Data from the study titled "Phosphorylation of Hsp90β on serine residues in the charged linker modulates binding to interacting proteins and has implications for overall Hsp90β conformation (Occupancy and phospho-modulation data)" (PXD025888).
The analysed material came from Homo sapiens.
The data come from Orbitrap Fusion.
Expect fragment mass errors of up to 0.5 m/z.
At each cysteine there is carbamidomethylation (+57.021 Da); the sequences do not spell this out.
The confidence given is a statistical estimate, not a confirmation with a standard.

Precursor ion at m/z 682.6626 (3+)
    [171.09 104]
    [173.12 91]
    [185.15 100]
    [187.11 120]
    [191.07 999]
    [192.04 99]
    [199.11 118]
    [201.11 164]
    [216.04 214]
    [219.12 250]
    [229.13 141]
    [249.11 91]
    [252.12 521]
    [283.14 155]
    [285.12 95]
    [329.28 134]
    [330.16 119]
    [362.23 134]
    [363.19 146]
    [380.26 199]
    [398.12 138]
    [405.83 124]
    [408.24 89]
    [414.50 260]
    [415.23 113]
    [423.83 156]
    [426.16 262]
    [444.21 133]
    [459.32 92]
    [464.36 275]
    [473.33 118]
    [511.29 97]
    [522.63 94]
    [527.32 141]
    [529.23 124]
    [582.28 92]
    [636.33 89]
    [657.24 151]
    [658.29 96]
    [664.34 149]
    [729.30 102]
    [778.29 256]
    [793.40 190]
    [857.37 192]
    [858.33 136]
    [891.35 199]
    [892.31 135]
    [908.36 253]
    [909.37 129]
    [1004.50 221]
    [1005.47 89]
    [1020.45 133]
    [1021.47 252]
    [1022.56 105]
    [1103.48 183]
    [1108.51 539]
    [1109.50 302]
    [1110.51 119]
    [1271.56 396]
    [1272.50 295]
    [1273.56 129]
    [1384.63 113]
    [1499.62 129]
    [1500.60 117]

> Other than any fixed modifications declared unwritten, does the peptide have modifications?
Modified: yes (a heavy SILAC label on K18).

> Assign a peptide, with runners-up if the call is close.
#1 SMGGTLDLYSIDEHFQPK[Label:13C(6)15N(2)] (almost certain, 99%)

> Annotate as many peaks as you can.
y2 252.12
y3 380.26
y4 527.32
y5 664.34
y6 793.40
y7 908.36
y8 1021.47
y8²⁺ 511.29
y9 1108.51
y10 1271.56
y10²⁺ 636.33
y11 1384.63
y12 1499.62
y14²⁺ 857.37
b2 219.12
y3-H2O 362.23
y3-NH3 363.19
y7-NH3 891.35
y8-NH3 1004.50
b2-H2O 201.11
b6-H2O 529.23
a2 191.07
y7-NH3 13C 892.31
y7 13C 909.37
y8-NH3 13C 1005.47
y8 13C 1022.56
y9 13C 1109.50
y10 13C 1272.50
y12 13C 1500.60

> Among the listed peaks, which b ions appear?
b2.